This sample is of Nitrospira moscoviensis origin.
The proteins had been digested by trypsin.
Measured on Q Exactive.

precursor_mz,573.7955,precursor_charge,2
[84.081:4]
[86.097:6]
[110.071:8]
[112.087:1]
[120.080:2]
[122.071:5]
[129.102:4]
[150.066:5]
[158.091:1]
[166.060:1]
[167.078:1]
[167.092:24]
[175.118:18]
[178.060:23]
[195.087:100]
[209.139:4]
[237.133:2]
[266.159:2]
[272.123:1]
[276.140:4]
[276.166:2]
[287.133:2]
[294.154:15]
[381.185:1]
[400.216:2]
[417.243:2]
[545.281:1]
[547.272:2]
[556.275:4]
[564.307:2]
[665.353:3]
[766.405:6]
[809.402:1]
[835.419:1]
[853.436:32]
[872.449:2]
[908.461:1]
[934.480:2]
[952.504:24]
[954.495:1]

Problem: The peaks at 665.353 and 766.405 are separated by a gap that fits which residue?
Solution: The residue matching the gap of 101.052 is threonine (T), residue mass 101.048.

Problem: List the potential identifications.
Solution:
1. GHVSTTFLER	0.99

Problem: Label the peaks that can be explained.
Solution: 86.097: Imm-L/I | 110.071: Imm-H | 112.087: Imm-R-NH3 | 120.080: Imm-F | 158.091: y1-NH3 | 167.092: a2 | 175.118: y1 | 195.087: b2 | 209.139: internal HV-CO | 237.133: internal HV | 266.159: a3 | 276.140: b3-H2O | 287.133: y2-NH3 | 294.154: b3 | 381.185: b4 | 400.216: y3-NH3 | 417.243: y3 | 545.281: y9++ | 564.307: y4 | 665.353: y5 | 766.405: y6 | 835.419: y7-H2O | 853.436: y7 | 952.504: y8

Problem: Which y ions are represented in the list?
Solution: y1, y3, y4, y5, y6, y7, y8 and y9.

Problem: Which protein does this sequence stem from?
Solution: Biotin carboxylase (accC, A0A0K2GCB2), residues 433 to 442.

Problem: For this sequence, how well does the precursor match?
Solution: Using the theoretical m/z of 573.7987, one obtains an error of -5.6 ppm.

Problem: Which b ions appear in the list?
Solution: b2, b3 and b4.